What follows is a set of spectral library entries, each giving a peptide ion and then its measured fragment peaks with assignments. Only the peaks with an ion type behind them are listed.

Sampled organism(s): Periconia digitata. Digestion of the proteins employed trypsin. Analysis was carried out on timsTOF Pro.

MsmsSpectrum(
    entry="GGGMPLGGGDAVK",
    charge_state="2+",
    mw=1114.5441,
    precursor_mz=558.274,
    mz_values=[485.2500,489.2620,497.2320,513.2460,546.2790,549.2720,570.2760,603.3060,716.3870,795.4250,813.4410,944.4850],
    intensity_values=[1.06,1.53,2.19,1.56,1.96,1.79,1.91,23.50,14.48,3.33,100.00,4.50],
    label=["a6+","y5+","internal PLGGGD","b6+","y6+","precursor-H2O++","b7+","y7+","y8+","y9-H2O+","y9+","y10+"]
)
Match probability: 0.99